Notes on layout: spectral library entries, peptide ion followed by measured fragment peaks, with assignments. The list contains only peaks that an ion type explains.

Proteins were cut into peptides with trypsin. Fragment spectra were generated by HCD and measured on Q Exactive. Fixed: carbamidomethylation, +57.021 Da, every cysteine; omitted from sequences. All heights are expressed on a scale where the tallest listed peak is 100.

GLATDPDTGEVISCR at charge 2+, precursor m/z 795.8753
(143.1179 | 22) "a2"
(155.0815 | 7) "int AT-H2O"
(171.1127 | 33) "b2"
(173.0916 | 8) "int AT"
(175.1194 | 18) "y1"
(185.0919 | 6) "int DP-CO"
(213.0870 | 7) "int DP"
(242.1497 | 25) "b3"
(270.1084 | 16) "int ATD-H2O"
(288.1181 | 8) "int ATD"
(325.1867 | 8) "b4-H2O"
(343.1970 | 8) "b4"
(422.1797 | 14) "y3"
(440.2144 | 17) "b5-H2O"
(458.2256 | 12) "b5"
(535.2668 | 11) "y4"
(558.2632 | 6) "y10-H2O^2+"
(567.2667 | 41) "y10^2+"
(624.7780 | 6) "y11^2+"
(634.3346 | 8) "y5"
(763.3759 | 6) "y6"
(787.3661 | 6) "precursor-NH3^2+"
(820.3978 | 18) "y7"
(921.4449 | 20) "y8"
(1036.4786 | 10) "y9"
(1133.5256 | 100) "y10"
(1248.5527 | 24) "y11"
(1349.5953 | 11) "y12"
Confidence: 99%

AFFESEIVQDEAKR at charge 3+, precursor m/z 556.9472
(120.0810 | 100) "Imm-F"
(175.1190 | 14) "y1"
(191.1178 | 56) "a2"
(217.0814 | 10) "int ES"
(219.1129 | 21) "b2"
(249.1231 | 17) "int FE-CO"
(267.1490 | 5) "int FF-CO"
(277.1179 | 14) "int FE"
(295.1442 | 3) "int FF"
(328.1145 | 5) "int ESE-H2O"
(330.1665 | 8) "int SEI"
(346.1268 | 5) "int ESE"
(364.1497 | 4) "int FES"
(374.2513 | 3) "y3"
(423.2274 | 4) "y7^2+"
(479.7716 | 6) "y8^2+"
(493.1908 | 6) "int FESE"
(503.2958 | 7) "y4"
(544.2894 | 4) "y9^2+"
(587.8064 | 20) "y10^2+"
(618.3197 | 13) "y5"
(643.3218 | 5) "y11-H2O^2+"
(652.3306 | 12) "y11^2+"
(725.8624 | 19) "y12^2+"
(729.3558 | 4) "y6-NH3"
(746.3777 | 28) "y6"
(845.4467 | 31) "y7"
(958.5306 | 11) "y8"
(1087.5751 | 4) "y9"
(1174.6115 | 10) "y10"
Confidence: 99%